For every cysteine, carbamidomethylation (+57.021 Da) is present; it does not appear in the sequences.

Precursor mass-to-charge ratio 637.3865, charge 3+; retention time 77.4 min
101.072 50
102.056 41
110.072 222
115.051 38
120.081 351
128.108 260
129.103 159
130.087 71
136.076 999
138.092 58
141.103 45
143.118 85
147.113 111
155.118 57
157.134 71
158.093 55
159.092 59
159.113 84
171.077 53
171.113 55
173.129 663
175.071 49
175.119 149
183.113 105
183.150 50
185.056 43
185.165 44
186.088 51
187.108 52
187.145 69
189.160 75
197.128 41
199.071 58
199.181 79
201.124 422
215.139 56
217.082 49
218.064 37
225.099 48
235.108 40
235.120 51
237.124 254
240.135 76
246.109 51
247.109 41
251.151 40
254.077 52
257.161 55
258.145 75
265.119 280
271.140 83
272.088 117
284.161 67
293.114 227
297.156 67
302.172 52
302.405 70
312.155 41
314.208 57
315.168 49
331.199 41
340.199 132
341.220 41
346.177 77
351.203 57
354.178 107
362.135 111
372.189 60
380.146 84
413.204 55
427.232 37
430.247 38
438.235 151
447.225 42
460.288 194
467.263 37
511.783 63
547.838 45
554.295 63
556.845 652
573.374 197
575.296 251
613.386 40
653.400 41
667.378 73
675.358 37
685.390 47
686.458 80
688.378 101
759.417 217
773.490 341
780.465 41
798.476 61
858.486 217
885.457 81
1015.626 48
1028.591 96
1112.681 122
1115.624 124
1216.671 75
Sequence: EK(+114.04)SIILPK(+114.04)SLISVVR (confidence 0.85)
Mods: a diglycine remnant of ubiquitin on K2 and a diglycine remnant of ubiquitin on K8 | Formula: C85H152N24O25 | Calculated monoisotopic mass: 1909.1360 Da | Precursor error: +0.8 ppm | Intensity explained: 23% | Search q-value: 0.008 | Protein: Interferon gamma receptor 1 (IFNGR1, P15260) | Species: Homo sapiens | Precursor neutral mass: 1909.138 Da
Peak assignments:
102.06	a(1)
158.09	y(1)-NH3
175.12	y(1)
257.16	y(2)-NH3
314.21	SII internal
354.18	b(2)-H2O
372.19	b(2)
427.23	PK(+114.04)S internal
460.29	y(4)
547.84	y(9)-H2O^2
554.30	b(4)-H2O
556.85	y(9)^2
573.37	y(5)
613.39	y(10)^2
653.40	PK(+114.04)SLI internal
667.38	b(5)-H2O
685.39	b(5)
686.46	y(6)
773.49	y(7)
780.47	b(6)-H2O
798.48	b(6)
1015.63	y(8)
1112.68	y(9)

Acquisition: The biological source of the sample is Homo sapiens. The peptides come from proteins digested with trypsin. Instrument = Q Exactive; fragmentation = HCD.